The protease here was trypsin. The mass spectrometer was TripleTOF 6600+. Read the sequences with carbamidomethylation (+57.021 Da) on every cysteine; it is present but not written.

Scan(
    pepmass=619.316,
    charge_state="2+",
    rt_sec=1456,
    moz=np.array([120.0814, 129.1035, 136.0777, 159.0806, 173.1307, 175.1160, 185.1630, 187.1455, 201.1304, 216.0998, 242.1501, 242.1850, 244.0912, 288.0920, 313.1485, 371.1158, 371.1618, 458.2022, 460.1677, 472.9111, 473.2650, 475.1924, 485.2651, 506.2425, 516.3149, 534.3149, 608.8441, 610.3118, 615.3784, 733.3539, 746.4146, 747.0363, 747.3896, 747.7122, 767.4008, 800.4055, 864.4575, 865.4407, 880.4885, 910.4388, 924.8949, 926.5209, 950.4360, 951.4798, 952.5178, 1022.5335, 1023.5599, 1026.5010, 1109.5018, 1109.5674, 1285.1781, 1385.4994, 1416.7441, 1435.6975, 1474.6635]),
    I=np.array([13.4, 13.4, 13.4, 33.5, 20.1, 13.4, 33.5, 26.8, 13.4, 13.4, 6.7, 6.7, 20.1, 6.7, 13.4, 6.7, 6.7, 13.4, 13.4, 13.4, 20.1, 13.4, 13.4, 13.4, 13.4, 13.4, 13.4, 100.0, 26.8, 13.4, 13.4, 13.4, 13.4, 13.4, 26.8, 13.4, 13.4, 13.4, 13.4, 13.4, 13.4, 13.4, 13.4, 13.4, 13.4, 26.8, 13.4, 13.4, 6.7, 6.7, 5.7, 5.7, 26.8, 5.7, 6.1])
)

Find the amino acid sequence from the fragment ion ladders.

The precursor is at m/z 619.316, its charge is 2+, and its neutral mass is 1236.617 Da.

From a start of water plus a proton (19.018), the y ions read from the C-terminal end:
y1 175.1160: +156.0982 = R
y 516.3149: +341.1989 = residues left unassigned
y 615.3784: +99.0635 = V
y 746.4146: +131.0362 = M
y 1022.5335: +276.1189 = possibly E + F
y 1109.5674: +87.0339 = S
Last y ion to whole peptide (MH+): 128.06 = Q

b series, read from the N-terminus, starting from a proton (1.007):
b2 216.0998: +215.0925 = possibly N + T, or Q + S
b 950.4360: +734.3362 = residues left unassigned
(MH+ - H2O) less the final b ion: 269.18 = possibly L/I + R

Between the cleavages of b 950.4360 and y 516.3149, by the precursor mass: 228.12 = possibly D + L/I, or E + V
Between the cleavages of b 950.4360 and y 175.1160, by the precursor mass: 113.08 = L/I

These steps get as far as QS(276.1189 Da)MV(228.12 Da)LR, leaving the gaps open. Mass does not tell L from I, so L stands for either.

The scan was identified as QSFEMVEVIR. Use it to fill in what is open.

FE weighs 276.111, for the gap of 276.1189.
EV weighs 228.111, for the gap of 228.12.
Peptide mass: 1236.617 Da (calculated).

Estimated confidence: secure
Annotated peaks: 120.0814 F immonium | 175.1160 y1 | 216.0998 b2 | 516.3149 y4 | 610.3118 prec-H2O^2 | 615.3784 y5 | 746.4146 y6 | 950.4360 b8 | 1022.5335 y8 | 1109.5674 y9